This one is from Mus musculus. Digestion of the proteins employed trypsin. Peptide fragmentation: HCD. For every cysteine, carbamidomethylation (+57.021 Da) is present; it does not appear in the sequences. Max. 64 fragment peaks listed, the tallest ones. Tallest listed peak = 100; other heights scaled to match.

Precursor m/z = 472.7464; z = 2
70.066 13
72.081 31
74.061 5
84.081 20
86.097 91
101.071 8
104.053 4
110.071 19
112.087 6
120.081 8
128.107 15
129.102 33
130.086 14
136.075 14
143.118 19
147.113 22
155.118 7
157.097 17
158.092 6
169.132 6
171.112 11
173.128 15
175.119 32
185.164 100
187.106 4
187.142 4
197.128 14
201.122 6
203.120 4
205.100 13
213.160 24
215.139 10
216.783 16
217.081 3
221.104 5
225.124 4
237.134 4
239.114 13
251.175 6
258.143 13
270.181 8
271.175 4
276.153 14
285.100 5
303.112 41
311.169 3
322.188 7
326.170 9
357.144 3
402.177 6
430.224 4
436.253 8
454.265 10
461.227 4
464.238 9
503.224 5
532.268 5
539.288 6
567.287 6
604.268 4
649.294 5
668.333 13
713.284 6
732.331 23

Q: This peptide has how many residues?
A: Peptide length = 9 residues.

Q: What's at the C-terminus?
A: Methionine, i.e. M.

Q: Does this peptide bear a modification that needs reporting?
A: Yes. Modification entry: oxidation on M9.

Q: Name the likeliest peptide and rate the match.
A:
  LVGATTVHM(+15.99) [99%]

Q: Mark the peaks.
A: y2 = 303.11, y3 = 402.18, y4 = 503.22, y5 = 604.27, y7 = 732.33, b2 = 213.16, b3 = 270.18, y2-CH4SO = 239.11, y2-H2O = 285.10, y7-CH4SO = 668.33, a2 = 185.16, parent-NH3 2+ = 464.24, int VG-CO = 129.10, int VG = 157.10, int TV-CO = 173.13, int TV = 201.12, int VH = 237.13, imm(V) = 72.08, imm(T) = 74.06, imm(L/I) = 86.10, imm(M) = 104.05, imm(H) = 110.07

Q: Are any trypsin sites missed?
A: Count: 0.

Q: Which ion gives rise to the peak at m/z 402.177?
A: Assignment for m/z 402.177: y3, i.e. the last 3 residues (VHM), charge 1+.

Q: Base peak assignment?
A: The peak at m/z 185.164 is assigned to a2, which represents the first 2 residues (LV), charge 1+, minus CO.

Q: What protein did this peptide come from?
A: D-glutamate cyclase, mitochondrial (Dglucy, Q8BH86), residues 609 to 617.